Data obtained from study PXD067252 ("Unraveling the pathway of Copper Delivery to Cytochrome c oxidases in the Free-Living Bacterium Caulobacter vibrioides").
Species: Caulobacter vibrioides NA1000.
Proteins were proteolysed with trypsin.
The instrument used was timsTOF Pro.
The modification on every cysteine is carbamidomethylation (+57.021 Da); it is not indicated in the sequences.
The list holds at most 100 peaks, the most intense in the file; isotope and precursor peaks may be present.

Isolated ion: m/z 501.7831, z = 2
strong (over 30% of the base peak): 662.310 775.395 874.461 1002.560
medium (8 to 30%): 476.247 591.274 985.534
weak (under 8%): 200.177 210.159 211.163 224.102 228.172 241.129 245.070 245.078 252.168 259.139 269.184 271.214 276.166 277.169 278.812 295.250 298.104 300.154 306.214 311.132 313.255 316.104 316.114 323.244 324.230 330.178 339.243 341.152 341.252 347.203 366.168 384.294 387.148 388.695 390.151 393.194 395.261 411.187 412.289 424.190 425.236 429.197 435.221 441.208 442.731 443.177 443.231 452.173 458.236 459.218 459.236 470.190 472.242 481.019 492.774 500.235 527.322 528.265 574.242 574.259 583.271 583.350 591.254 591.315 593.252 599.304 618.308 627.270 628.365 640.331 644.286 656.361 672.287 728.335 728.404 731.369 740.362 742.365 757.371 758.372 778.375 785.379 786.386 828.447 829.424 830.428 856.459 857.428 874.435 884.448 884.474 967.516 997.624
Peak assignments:
y2 276.166
y3 347.203
y4 476.247
y5 591.274
y6 662.310
y7 775.395
y8 874.461
b2 228.172
b3 341.252
b4 412.289
b5 527.322
b6 656.361
b8 828.447
y2-NH3 259.139
y3-NH3 330.178
y4-H2O 458.236
y4-NH3 459.218
y5-NH3 574.242
y8-H2O 856.459
y8-NH3 857.428
b2-H2O 210.159
b3-H2O 323.244
b3-NH3 324.230
b4-NH3 395.261
a2 200.177
a3 313.255
a4 384.294
a6 628.365
prec-H2O^2 492.774
prec 1002.560
int(DE) 245.078
int(ADE-H2O) 298.104
int(LAD) 300.154
int(ADE) 316.114
int(ADEA) 387.148
int(LADE) 429.197
y4-H2O+i 459.236
What it could be:
1. KVLADEATR | 99%
Formula: C42H75N13O15; Share of listed intensity explained: 86%; Backbone bonds with an ion: 8 of 8; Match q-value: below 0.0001; Source protein: Tyrosine--tRNA ligase (tyrS, B8GWL9); Measured neutral mass: 1001.552 Da; Order taken from the database: none